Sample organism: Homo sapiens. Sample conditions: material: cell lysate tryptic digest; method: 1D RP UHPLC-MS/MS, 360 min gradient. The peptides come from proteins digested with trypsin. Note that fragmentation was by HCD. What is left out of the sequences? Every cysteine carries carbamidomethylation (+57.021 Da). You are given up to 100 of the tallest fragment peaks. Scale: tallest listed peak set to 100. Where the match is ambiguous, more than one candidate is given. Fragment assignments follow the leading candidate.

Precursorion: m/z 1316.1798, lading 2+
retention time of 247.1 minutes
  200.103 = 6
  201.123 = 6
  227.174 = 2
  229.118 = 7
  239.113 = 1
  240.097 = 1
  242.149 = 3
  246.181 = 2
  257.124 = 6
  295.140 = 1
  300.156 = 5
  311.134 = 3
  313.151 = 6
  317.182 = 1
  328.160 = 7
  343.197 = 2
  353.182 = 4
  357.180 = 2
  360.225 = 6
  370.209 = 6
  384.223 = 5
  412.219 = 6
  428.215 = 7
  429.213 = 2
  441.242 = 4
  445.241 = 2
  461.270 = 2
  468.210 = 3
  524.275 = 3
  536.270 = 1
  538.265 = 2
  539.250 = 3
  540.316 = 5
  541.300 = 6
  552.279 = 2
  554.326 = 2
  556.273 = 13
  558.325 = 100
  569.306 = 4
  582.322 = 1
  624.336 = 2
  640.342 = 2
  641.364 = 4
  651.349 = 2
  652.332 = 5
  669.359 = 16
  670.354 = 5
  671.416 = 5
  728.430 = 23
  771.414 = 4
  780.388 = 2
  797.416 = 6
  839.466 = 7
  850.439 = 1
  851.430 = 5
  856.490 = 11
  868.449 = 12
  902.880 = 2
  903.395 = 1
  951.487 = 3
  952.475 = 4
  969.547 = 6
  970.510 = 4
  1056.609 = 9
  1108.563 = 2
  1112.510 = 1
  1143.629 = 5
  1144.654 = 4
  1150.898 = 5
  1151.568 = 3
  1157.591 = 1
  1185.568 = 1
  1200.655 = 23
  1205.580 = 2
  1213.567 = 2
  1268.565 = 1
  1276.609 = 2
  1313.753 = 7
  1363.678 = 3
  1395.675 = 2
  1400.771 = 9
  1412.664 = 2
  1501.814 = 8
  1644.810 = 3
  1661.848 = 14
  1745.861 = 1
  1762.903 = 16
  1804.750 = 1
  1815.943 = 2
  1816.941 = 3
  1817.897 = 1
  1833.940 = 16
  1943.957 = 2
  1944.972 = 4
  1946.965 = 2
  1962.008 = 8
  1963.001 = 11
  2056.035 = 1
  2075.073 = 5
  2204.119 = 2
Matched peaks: {"246.181": "y2 +VK", "360.225": "y3 +N", "461.270": "y4 +T", "558.325": "y5 +P", "671.416": "y6 +L", "728.430": "y7 +G", "856.490": "y8 +Q", "1056.609": "y10 +SI", "1143.629": "y11 +S", "1200.655": "y12 +G", "1313.753": "y13 +L", "1400.771": "y14 +S", "1501.814": "y15 +T", "1661.848": "y16 +C", "1762.903": "y17 +T", "1833.940": "y18 +A", "1962.008": "y19 +Q", "2075.073": "y20 +L", "229.118": "b2 +DI", "300.156": "b3 +A", "428.215": "b4 +Q", "556.273": "b5 +Q", "669.359": "b6 +L", "797.416": "b7 +Q", "868.449": "b8 +A", "343.197": "y3-NH3", "540.316": "y5-H2O", "541.300": "y5-NH3", "839.466": "y8-NH3", "1644.810": "y16-NH3", "1745.861": "y17-NH3", "1815.943": "y18-H2O", "1816.941": "y18-NH3", "1943.957": "y19-H2O", "1944.972": "y19-NH3", "1157.591": "y22-NH3^2+", "538.265": "b5-H2O", "539.250": "b5-NH3", "651.349": "b6-H2O", "652.332": "b6-NH3", "780.388": "b7-NH3", "850.439": "b8-H2O", "851.430": "b8-NH3", "951.487": "b9-H2O", "952.475": "b9-NH3", "1112.510": "b10-NH3", "1213.567": "b11-NH3", "1412.664": "b13-H2O", "2056.035": "b20-NH3", "201.123": "a2", "641.364": "a6", "200.103": "int(AQ)", "242.149": "int(QL)", "257.124": "int(QQ)", "295.140": "int(PTN-H2O)", "313.151": "int(PTN)", "328.160": "int(AQQ)", "370.209": "int(QQL)", "412.219": "int(PTNV)", "441.242": "int(IAQQ)", "1963.001": "y19 13C"}
Proposed sequence: DIAQQLQATCTSLGSSIQGLPTNVK selected as M+1 (0.90)
Formula: C110H188N32O40S
Monoisotopic mass: 2629.3381 Da
Bond coverage: 21 of 24
Taxon: Homo sapiens
Measured neutral mass: 2630.345 Da (M+1 peak)